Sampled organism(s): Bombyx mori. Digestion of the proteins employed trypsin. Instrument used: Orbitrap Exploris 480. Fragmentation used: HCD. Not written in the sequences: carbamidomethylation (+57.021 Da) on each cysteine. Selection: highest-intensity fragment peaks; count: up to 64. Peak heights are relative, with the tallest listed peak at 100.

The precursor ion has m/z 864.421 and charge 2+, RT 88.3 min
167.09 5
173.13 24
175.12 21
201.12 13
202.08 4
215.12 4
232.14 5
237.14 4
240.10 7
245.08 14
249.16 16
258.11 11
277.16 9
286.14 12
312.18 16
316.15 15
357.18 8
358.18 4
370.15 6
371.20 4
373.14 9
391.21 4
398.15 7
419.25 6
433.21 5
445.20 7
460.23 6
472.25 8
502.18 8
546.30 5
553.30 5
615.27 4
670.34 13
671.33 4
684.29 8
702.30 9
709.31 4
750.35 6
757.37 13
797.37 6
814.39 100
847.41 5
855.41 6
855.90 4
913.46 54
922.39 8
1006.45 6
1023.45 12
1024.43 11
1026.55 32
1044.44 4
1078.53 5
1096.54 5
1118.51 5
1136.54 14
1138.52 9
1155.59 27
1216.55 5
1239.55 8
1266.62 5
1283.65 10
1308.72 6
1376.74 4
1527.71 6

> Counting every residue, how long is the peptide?
Number of residues: 16.

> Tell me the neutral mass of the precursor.
Using (m/z − 1.00728) × 2, the mass is 1726.827 Da.

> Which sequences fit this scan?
{"SLDEQELVGSGGYFAR": 0.99}

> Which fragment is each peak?
y1 175.12
y6 670.34
y7 757.37
y8 814.39
y9 913.46
y10 1026.55
y11 1155.59
y12 1283.65
y14 1527.71
b2 201.12
b3 316.15
b4 445.20
b6 702.30
y12-NH3 1266.62
b6-H2O 684.29
b7-H2O 797.37
a2 173.13
p-H2O++ 855.41
p-NH3++ 855.90
int. GSG 202.08
int. EQ-H2O 240.10
int. DE 245.08
int. EQ 258.11
int. QEL 371.20
int. DEQ 373.14
int. DEQE 502.18

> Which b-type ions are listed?
b2, b3, b4 and b6.

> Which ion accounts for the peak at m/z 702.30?
That peak, m/z 702.30, is b6: the first 6 residues (SLDEQE), charge 1+.

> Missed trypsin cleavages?
Missed cleavages: none.

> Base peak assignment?
The peak at m/z 814.39 is y8: the last 8 residues (GSGGYFAR), charge 1+.